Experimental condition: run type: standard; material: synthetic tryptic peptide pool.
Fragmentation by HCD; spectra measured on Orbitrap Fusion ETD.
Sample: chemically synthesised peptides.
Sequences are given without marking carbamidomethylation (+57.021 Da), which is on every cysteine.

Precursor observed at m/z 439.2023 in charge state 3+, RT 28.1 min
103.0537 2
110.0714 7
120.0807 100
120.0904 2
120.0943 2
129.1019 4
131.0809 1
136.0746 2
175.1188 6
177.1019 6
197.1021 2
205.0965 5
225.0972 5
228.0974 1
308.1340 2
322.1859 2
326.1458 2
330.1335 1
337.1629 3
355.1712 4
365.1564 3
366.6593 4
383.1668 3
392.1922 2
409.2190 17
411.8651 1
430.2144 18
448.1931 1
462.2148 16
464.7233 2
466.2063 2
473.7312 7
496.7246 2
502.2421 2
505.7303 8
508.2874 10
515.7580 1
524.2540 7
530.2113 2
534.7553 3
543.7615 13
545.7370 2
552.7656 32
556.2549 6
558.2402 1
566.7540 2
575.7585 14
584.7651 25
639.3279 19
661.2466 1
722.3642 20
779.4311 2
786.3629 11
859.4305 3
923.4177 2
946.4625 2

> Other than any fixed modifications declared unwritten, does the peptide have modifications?
Modified: yes (oxidation on M6).

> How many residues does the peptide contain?
11 amino acid residues.

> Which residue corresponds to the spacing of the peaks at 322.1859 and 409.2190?
The spacing of 87.0331 matches serine (S), whose residue mass is 87.0320.

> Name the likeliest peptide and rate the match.
FGTSHM[Oxidation]MVSFR
Conf.: fairly confident, 95%
Competing matches: -

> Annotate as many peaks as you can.
immonium H	110.0714
immonium F	120.0807
y1	175.1188
a2	177.1019
internal SH-CO	197.1021
b2	205.0965
internal SH	225.0972
internal TSH-H2O	308.1340
y2	322.1859
internal TSH	326.1458
b6-H2O²⁺	330.1335
internal GTSH	383.1668
y3-NH3	392.1922
y3	409.2190
y7-CH4SO²⁺	430.2144
y7²⁺	462.2148
y8-CH4SO²⁺	473.7312
y8-H2O²⁺	496.7246
y8²⁺	505.7303
y4	508.2874
y9-CH4SO²⁺	524.2540
y10-CH4SO²⁺	552.7656
y9²⁺	556.2549
y10-H2O²⁺	575.7585
y10²⁺	584.7651
y5	639.3279
y6-CH4SO	722.3642
y6	786.3629
y7-CH4SO	859.4305
y7	923.4177
y8-CH4SO	946.4625

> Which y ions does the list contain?
y1, y2, y3, y4, y5, y6, y7, y8, y9 and y10.

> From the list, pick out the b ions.
b2.

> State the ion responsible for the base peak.
For m/z 120.0807, the assignment is immonium F: the immonium ion of phenylalanine.